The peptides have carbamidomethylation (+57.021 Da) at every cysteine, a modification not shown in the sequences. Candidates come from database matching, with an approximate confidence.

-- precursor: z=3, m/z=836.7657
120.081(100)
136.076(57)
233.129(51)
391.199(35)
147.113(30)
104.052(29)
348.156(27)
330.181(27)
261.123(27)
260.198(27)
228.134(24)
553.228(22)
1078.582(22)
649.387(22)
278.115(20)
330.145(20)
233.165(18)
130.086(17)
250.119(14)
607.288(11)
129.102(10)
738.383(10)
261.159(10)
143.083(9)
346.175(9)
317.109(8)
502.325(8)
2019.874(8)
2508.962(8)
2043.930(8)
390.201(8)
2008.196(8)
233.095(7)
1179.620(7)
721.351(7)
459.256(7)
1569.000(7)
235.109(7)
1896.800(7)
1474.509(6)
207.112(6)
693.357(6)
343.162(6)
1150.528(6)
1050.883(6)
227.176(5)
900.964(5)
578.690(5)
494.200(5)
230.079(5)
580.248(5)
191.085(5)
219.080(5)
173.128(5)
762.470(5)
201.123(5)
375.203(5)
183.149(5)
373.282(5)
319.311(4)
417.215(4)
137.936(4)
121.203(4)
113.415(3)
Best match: LSFINYIPYSMTSNDIFEILK, probability 99%
Mods: none
Elemental formula: C118H178N24O34S
Calculated mass: 2507.2658 Da
Precursor error: +3.8 ppm
Intensity explained: 81%
Backbone bonds with an ion: 10 of 20
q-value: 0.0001
Protein match: Alcohol dehydrogenase, iron-dependent (FUT82_01120, A0A0B7GWS6)
Location: 359-379
Measured neutral mass: 2507.275 Da
Ion assignments: immonium M (104.052); immonium F (120.081); y1-H2O (129.102); y1-NH3 (130.086); immonium Y (136.076); y1 (147.113); a2 (173.128); int SM-CO (191.085); b2 (201.123); int SF-CO (207.112); int SM (219.080); int IL (227.176); int IN (228.134); int ND (230.079); int MT (233.095); int PY-CO (233.129); int FI-CO (233.165); int SF (235.109); int NY-CO (250.119); y2 (260.198); int PY (261.123); int FI (261.159); int NY (278.115); int SND (317.109); int PYS-H2O (330.145); b3-H2O (330.181); int NDI (343.162); int PYS (348.156); y3 (373.282); int FIN (375.203); int IFE (390.201); int INY (391.199); y4 (502.325); int PYSMT (580.248); y5 (649.387); b6-NH3 (721.351); b6 (738.383); y6 (762.470); y9 (1078.582); y10 (1179.620)

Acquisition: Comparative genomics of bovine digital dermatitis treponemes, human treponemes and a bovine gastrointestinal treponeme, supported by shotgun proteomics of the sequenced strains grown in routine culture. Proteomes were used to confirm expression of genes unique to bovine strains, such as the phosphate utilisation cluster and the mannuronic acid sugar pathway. Sample details: material: cell pellet. Digest: trypsin. MS instrument: Q Exactive.